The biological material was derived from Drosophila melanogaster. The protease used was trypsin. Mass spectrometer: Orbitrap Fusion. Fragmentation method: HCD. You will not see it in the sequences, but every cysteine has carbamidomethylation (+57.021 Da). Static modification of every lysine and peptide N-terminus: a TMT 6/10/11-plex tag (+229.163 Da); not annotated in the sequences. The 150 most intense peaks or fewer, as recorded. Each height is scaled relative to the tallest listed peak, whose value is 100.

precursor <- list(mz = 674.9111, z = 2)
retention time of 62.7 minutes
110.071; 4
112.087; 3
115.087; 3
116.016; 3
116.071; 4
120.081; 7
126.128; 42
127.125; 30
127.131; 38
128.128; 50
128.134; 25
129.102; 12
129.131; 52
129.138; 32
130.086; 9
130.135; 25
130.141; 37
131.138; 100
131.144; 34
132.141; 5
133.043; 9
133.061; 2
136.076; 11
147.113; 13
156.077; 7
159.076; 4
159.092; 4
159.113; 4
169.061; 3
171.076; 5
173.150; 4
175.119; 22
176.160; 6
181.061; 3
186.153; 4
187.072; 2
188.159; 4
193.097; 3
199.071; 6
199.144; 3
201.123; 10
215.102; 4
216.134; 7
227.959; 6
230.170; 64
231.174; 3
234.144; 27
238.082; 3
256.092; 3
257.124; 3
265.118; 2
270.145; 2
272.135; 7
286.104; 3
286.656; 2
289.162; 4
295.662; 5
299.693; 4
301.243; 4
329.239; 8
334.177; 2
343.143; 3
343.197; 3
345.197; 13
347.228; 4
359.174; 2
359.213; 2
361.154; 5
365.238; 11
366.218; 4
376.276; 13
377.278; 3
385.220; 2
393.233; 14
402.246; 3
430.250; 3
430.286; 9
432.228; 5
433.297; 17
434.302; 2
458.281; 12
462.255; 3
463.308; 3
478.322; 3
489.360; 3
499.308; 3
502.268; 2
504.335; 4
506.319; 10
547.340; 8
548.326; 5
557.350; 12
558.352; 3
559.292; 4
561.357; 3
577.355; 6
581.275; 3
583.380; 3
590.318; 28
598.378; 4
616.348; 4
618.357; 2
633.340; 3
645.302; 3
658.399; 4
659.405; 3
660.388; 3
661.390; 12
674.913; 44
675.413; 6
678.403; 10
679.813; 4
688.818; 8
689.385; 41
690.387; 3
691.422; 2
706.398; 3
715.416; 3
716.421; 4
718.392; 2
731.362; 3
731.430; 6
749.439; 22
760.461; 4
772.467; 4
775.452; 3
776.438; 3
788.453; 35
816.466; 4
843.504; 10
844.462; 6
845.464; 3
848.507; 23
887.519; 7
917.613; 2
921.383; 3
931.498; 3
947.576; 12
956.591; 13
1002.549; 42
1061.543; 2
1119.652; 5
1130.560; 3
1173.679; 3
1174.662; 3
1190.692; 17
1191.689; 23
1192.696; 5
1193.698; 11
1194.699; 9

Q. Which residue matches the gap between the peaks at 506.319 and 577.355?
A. The gap is 71.036, which matches alanine (A), residue mass 71.037.

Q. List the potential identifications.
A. YLATAVVINR
Assignment confidence: almost certain, 99%

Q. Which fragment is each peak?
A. 131.138 (tag reporter), 230.170 (cleaved tag), 129.131 (tag reporter), 128.128 (tag reporter), 674.913 (p^2), 126.128 (tag reporter), 127.131 (tag reporter), 130.141 (tag reporter), 131.144 (tag reporter), 129.138 (tag reporter), 127.125 (tag reporter), 130.135 (tag reporter), 128.134 (tag reporter), 848.507 (b6), 175.119 (y1), 749.439 (b5), 393.233 (b1), 956.591 (y9), 947.576 (b7), 136.076 (imm Y), 365.238 (a1), 678.403 (b4), 843.504 (y8), 506.319 (b2), 272.135 (y2-NH3), 731.430 (b5-H2O), 675.413 (p^2 iso1), 577.355 (b3), 132.141 (tag reporter iso1), 289.162 (y2), 772.467 (y7), 402.246 (y3), 112.087 (imm R-NH3), 231.174 (cleaved tag iso1), 478.322 (a2), 343.197 (int ATAV), 660.388 (b4-H2O), 385.220 (y3-NH3)

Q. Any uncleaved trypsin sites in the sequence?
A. No site was missed.

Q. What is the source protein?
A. Eukaryotic translation initiation factor 3 subunit E (eIF3e, O77410), residues 253 to 262.

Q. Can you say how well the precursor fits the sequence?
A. The calculated m/z equals 674.9111; accordingly, the error equals -0.1 ppm.

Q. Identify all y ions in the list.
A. y1, y2, y3, y7, y8 and y9.